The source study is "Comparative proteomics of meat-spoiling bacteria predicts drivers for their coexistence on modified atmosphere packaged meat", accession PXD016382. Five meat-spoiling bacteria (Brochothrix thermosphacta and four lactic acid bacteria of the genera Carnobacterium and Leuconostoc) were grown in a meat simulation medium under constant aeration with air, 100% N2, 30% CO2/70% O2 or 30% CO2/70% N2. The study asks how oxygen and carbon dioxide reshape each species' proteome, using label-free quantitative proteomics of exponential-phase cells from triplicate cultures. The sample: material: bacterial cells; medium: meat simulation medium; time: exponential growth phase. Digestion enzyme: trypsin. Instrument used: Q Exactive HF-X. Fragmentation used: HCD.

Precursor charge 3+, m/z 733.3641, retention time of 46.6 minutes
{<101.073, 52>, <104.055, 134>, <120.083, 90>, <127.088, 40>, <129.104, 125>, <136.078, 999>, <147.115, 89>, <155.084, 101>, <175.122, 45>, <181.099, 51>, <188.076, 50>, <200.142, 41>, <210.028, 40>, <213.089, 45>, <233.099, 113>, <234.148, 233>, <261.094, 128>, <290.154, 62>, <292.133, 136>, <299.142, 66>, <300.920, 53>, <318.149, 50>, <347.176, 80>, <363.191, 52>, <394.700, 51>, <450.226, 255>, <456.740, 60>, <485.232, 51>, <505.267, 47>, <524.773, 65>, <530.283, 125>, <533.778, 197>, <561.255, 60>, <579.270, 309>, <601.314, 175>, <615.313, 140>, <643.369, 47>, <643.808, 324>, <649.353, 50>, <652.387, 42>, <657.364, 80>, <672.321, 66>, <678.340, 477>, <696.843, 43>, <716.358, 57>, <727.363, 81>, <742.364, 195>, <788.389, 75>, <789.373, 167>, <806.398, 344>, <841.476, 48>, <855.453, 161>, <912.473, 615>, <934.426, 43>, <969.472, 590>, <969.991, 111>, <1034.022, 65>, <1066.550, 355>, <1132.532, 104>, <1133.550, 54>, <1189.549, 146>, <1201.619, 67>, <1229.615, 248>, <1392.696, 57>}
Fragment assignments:
147.12 y1 +K
234.15 y2 +S
363.19 y3 +E
450.23 y4 +S
579.27 y5 +E
678.34 y6 +V
806.40 y7 +Q
969.47 y8 +Y
485.23 y8++
1132.53 y9 +Y
1189.55 y10 +G
643.81 y11++ +P
672.32 y12++ +G
1034.02 y18++
261.09 b2 +ME
530.28 b4 +LR
742.36 b6 +PD
855.45 b7 +L
912.47 b8 +G
456.74 b8++
505.27 b9++ +P
1066.55 b10 +G
533.78 b10++
1229.62 b11 +Y
615.31 b11++
696.84 b12++ +Y
129.10 y1-H2O
561.26 y5-H2O
788.39 y7-H2O
789.37 y7-NH3
394.70 y7-H2O++
524.77 b10-H2O++
233.10 a2
1201.62 a11
727.36 parent-H2O+++
127.09 int. GP-CO
155.08 int. GP
213.09 int. PD
292.13 int. YQ
318.15 int. PGY
101.07 immonium Q
104.06 immonium M
136.08 immonium Y
ID: MELRPDLGPGYYQVESESK
How sure: almost certain
Modifications: none | Calculated mass: 2197.0361 Da | Precursor error: +15.6 ppm | Protein match: Mannosyl-glycoprotein endo-beta-N-acetylglucosamidase-like domain-containing protein (CNY62_04710, A0A291C1A9) | Precursor neutral mass: 2197.070 Da | Stretches of unproven order: L3-R4, P5-D6